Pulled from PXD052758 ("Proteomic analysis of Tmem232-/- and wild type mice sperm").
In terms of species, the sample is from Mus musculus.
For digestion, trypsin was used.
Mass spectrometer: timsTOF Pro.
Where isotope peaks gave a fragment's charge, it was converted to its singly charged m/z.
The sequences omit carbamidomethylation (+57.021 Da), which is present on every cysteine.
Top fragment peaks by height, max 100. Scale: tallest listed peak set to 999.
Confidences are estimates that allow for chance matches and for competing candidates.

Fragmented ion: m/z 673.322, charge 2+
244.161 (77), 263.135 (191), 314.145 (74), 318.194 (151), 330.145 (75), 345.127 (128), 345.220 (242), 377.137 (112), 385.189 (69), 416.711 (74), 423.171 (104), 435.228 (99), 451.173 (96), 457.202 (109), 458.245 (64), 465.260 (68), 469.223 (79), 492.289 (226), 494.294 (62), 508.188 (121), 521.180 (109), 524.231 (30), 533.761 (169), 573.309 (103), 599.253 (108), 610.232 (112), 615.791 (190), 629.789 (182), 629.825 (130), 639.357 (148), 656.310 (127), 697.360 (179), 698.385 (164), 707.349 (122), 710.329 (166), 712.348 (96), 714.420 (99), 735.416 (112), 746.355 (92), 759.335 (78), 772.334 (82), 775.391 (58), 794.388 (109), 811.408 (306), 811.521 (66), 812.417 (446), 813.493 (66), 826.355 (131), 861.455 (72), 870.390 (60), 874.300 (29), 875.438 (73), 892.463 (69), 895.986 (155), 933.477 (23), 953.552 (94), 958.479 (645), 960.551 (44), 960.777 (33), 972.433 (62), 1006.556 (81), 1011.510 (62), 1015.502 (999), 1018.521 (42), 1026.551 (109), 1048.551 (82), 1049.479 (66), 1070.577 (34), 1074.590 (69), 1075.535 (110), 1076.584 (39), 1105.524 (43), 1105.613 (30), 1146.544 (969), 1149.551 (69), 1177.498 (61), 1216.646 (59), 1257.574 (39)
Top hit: AQMGFDGFFLGR (prob. 99%)
Mods: none; Monoisotopic mass: 1344.6285 Da; Share of listed intensity explained: 36%; Backbone bonds with an ion: 7 of 11; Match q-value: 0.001; From protein: Lysosomal alpha-mannosidase (Man2b1, O09159); Position in protein: 209-220; Protein's organism: Mus musculus; Neutral mass: 1344.629 Da; Termini: one end was not made by the enzyme
Peak identities: y3 = 345.220, y4 = 492.289, y5 = 639.357, y7 = 811.408, y8 = 958.479, y9 = 1015.502, y10 = 1146.544, y7-17 = 794.388, y11-17 = 1257.574